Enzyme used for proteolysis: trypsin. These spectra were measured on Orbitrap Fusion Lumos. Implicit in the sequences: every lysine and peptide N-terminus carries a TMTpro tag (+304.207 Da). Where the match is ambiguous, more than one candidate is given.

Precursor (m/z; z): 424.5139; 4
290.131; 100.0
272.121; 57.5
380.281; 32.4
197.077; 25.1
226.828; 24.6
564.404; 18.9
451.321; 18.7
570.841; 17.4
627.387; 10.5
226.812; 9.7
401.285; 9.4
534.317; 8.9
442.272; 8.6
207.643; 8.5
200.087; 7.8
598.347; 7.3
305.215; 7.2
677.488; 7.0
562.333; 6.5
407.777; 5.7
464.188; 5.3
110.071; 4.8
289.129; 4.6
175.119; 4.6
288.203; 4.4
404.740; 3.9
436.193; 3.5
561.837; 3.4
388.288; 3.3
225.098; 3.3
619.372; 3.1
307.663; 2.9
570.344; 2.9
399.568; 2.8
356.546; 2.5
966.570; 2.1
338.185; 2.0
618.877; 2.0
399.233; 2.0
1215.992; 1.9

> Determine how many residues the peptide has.
It contains 11 residues.

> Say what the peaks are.
175.119 -> y(1) | 288.203 -> y(2) | 401.285 -> y(3) | 570.841 -> y(9)(2+) | 627.387 -> y(10)(2+) | 442.272 -> b(1) | 534.317 -> b(6)(2+) | 356.546 -> b(6)(3+) | 598.347 -> b(7)(2+) | 399.233 -> b(7)(3+) | 561.837 -> y(9)-18(2+) | 562.333 -> y(9)-17(2+) | 618.877 -> y(10)-17(2+) | 404.740 -> b(4)-17(2+) | 110.071 -> Imm-H | 305.215 -> cleaved tag | 399.568 -> b(7)(3+) 13C

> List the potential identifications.
  HLNRLEQVLIR (confident, 99%)

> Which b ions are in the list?
b1, b6 and b7.

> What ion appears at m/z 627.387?
m/z 627.387 is labelled y(10)(2+), which refers to the last 10 residues (LNRLEQVLIR), charge 2+.

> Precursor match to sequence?
The theoretical value, m/z 424.5142, yields a relative error of -0.7 ppm.